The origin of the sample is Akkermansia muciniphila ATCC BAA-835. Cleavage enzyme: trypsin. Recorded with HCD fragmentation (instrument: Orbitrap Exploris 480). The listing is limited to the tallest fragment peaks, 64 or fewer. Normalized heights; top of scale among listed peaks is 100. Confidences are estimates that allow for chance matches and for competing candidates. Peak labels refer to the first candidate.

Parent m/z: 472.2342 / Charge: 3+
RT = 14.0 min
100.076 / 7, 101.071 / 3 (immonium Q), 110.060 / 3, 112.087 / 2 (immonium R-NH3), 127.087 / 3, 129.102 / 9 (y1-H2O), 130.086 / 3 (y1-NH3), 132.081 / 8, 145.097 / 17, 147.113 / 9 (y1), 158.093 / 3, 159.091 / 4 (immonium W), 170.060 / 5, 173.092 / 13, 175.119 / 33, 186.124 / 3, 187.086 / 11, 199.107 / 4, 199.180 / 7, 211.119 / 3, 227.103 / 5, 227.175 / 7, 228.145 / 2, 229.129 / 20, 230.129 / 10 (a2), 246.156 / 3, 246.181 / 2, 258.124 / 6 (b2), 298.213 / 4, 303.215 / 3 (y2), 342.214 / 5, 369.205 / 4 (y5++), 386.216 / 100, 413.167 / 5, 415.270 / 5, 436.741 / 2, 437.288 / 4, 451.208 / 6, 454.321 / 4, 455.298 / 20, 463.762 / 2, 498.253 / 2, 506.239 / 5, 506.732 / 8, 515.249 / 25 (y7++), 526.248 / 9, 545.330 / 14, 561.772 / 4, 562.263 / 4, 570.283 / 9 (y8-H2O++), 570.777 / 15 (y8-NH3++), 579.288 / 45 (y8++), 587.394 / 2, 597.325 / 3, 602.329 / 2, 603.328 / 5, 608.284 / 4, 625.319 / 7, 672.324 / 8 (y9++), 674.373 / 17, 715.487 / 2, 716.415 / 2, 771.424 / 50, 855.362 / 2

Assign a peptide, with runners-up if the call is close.
  AWQYEYRDRK, 0.99

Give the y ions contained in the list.
y1, y2, y5, y7, y8 and y9.

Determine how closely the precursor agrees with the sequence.
Theory gives m/z 472.2336; the error is then +1.3 ppm.

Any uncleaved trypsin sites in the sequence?
The chain stayed uncut after R7 and R9, which makes 2.